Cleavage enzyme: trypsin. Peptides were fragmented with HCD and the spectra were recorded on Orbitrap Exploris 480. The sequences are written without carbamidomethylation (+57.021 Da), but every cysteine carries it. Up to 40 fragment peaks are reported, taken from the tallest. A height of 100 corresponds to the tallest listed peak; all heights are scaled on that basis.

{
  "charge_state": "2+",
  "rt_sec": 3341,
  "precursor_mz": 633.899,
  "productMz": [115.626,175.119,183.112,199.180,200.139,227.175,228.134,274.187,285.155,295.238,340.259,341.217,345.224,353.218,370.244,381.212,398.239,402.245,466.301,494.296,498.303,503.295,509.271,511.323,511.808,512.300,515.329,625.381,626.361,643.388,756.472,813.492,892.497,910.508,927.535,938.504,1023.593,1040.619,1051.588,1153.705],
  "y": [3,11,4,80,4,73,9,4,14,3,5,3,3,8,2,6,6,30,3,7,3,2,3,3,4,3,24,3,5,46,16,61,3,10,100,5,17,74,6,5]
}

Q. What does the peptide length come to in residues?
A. It has 12 residues.

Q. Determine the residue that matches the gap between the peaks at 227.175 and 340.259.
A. The match is leucine or isoleucine (L/I): gap 113.084, residue mass 113.084.

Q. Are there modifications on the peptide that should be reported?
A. Nope.

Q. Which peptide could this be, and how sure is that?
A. LLLNGLQIGAVR (high, 99%)

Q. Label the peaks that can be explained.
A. y9 = 927.535 | a2 = 199.180 | y10 = 1040.619 | b2 = 227.175 | y8 = 813.492 | y6 = 643.388 | y4 = 402.245 | y5 = 515.329 | y10-NH3 = 1023.593 | y7 = 756.472 | int LNG = 285.155 | y1 = 175.119 | y9-NH3 = 910.508 | int LN = 228.134 | b5-NH3 = 494.296 | int LLNG = 398.239 | y11 = 1153.705 | y6-NH3 = 626.361 | b3 = 340.259 | y2 = 274.187 | int LN-CO = 200.139 | y3 = 345.224 | int LLN = 341.217 | prec-NH3++ = 625.381 | y10-NH3++ = 512.300 | y5-NH3 = 498.303 | b5 = 511.323

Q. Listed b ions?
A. b2, b3 and b5.

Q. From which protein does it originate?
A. (rape) hypothetical protein (BnaA02g13680D, A0A078FEA2, Brassica napus), residues 25 to 36 (not unique: other genes encoding it, 1).

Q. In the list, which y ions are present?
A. y1, y2, y3, y4, y5, y6, y7, y8, y9, y10 and y11.